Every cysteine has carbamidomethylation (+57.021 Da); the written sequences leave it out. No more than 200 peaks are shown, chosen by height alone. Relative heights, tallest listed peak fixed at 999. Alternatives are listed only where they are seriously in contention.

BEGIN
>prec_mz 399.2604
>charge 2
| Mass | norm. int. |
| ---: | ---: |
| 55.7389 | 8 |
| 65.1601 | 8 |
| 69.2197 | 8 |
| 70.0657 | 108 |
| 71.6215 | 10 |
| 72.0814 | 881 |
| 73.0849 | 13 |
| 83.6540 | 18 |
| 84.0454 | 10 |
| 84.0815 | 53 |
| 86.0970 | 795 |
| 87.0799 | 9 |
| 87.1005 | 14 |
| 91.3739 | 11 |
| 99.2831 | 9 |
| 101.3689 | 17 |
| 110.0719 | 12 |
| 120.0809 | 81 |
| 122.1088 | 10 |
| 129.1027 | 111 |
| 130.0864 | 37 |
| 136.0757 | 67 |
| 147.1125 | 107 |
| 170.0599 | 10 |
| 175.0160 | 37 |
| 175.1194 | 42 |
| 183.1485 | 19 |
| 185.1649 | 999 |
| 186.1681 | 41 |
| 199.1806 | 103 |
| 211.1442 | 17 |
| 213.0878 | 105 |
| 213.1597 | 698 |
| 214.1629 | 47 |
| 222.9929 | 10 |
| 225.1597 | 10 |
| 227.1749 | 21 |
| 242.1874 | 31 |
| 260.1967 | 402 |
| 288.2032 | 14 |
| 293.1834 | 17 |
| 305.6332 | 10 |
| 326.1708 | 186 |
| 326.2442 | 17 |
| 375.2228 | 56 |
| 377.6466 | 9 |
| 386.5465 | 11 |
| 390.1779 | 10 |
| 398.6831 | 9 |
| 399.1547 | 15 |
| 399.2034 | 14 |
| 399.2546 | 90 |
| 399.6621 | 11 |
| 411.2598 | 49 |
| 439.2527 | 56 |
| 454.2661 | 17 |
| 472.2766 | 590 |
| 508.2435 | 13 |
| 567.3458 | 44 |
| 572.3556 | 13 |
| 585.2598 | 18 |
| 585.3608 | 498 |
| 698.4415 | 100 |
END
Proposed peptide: VLLPDLK
Reliability: 99%
Chemical formula: C38H68N8O10
Theoretical neutral mass: 796.5058 Da
Error: +0.5 ppm
Matched intensity: 90%
Cleavages seen: 6 of 6
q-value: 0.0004
Stretches of unproven order: none
Fragment annotation:
70.07: imm(P)
72.08: imm(V)
73.08: imm(V) iso1
84.08: imm(K-NH3)
86.10: imm(L/I)
87.10: imm(L/I) iso1
129.10: y1-H2O
130.09: y1-NH3
147.11: y1
183.15: int(LP-CO)
185.16: a2
186.17: a2 iso1
199.18: int(LL-CO)
211.14: int(LP)
213.09: int(PD)
213.16: b2
214.16: b2 iso1
227.17: int(LL)
242.19: y2-H2O
260.20: y2
293.18: y5++
326.17: int(LPD)
326.24: b3
375.22: y3
439.25: int(LLPD)
454.27: y4-H2O
472.28: y4
567.35: y5-H2O
585.36: y5
698.44: y6

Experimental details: Sample organism: Arabidopsis thaliana. The sample: strain: Col-0; material: root; treatment: biotin 150 µM, 1 h; extract: streptavidin pull-down of biotinylated proteins. The sample was digested using trypsin. Instrument used: Q Exactive HF. Fragment peaks have been charge-reduced to 1+ wherever their charge could be determined.